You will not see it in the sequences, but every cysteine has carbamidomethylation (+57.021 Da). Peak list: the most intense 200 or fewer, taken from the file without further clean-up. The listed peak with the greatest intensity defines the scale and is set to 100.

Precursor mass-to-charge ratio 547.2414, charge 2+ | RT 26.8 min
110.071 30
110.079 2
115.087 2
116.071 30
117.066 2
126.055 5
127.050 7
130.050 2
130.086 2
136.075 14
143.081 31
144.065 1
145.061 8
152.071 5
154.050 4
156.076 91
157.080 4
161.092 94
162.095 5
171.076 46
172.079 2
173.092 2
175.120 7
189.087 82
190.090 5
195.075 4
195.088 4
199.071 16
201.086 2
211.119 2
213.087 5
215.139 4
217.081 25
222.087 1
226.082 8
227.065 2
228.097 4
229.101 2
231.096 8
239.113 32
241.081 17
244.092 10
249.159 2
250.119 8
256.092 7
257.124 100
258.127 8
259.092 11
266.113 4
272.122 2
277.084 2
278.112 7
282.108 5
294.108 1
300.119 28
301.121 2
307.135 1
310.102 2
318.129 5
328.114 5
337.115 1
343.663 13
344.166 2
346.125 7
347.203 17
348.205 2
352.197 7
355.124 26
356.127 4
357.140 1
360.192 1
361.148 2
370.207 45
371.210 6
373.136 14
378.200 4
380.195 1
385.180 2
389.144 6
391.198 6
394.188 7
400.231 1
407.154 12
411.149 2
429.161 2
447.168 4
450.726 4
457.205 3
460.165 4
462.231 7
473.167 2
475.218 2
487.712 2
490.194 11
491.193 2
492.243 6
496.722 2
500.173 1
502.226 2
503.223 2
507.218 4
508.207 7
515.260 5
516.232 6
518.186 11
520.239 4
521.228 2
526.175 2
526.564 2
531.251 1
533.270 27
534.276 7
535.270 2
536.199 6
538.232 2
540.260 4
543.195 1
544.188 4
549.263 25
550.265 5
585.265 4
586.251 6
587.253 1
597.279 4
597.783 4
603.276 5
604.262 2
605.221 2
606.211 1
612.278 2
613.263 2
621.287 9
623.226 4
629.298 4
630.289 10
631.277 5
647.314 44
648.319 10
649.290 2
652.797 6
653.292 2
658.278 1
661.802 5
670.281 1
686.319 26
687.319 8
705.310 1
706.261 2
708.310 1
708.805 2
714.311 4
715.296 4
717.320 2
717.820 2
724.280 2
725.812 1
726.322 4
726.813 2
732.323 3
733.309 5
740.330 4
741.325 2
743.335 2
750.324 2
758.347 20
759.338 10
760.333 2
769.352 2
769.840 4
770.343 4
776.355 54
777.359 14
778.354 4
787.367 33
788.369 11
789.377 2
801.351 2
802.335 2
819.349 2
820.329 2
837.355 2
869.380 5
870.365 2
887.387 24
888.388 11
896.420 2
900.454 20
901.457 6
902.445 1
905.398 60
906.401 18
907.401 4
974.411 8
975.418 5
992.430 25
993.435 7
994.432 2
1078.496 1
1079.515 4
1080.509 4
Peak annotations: 156.08 y1+ | 257.12 y2+ | 370.21 y3+ | 533.27 y4+ | 647.31 y5+ | 776.36 y6+ | 905.40 y7+ | 992.43 y8+ | 496.72 y8++ | 189.09 b2+ | 318.13 b3+ | 447.17 b4+ | 724.28 b6+ | 837.36 b7+ | 239.11 y2-H2O+ | 352.20 y3-H2O+ | 515.26 y4-H2O+ | 629.30 y5-H2O+ | 630.29 y5-NH3+ | 758.35 y6-H2O+ | 887.39 y7-H2O+ | 974.41 y8-H2O+ | 487.71 y8-H2O++ | 171.08 b2-H2O+ | 300.12 b3-H2O+ | 429.16 b4-H2O+ | 544.19 b5-NH3+ | 706.26 b6-H2O+ | 819.35 b7-H2O+ | 820.33 b7-NH3+ | 161.09 a2+ | 538.23 p-H2O++ | 199.07 internal SE-H2O | 215.14 internal LT | 217.08 internal SE | 226.08 internal EN-H2O | 231.10 internal EE-CO | 241.08 internal EE-H2O | 244.09 internal EN | 250.12 internal NY-CO | 259.09 internal EE | 278.11 internal NY | 328.11 internal SEE-H2O | 346.13 internal SEE | 355.12 internal EEN-H2O | 360.19 internal YLT-H2O | 373.14 internal EEN | 378.20 internal YLT | 389.14 internal ENY-H2O | 391.20 internal NYL | 407.15 internal ENY | 460.17 internal SEEN | 492.24 internal NYLT | 520.24 internal ENYL | 536.20 internal EENY | 110.07 imm H | 136.08 imm Y | 157.08 y1+ isotope | 162.10 a2+ isotope | 172.08 b2-H2O+ isotope | 190.09 b2+ isotope | 258.13 y2+ isotope | 301.12 b3-H2O+ isotope | 356.13 internal EEN-H2O isotope | 371.21 y3+ isotope | 534.28 y4+ isotope | 648.32 y5+ isotope | 777.36 y6+ isotope | 888.39 y7-H2O+ isotope | 906.40 y7+ isotope | 907.40 y7+ 2nd isotope | 975.42 y8-H2O+ isotope | 993.44 y8+ isotope | 994.43 y8+ 2nd isotope
Rank 1: TSEENYLTH 99%
Modified residues: none
Intensity explained: 67%
Bonds covered: 8 of 8
From protein: tRNA (adenine(37)-N6)-methyltransferase (TRMO, Q9BU70)
Position in protein: 226-234
Species: Homo sapiens
Order not fixed by the main ion series: none

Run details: Biological source: Homo sapiens. The fragments were produced by HCD.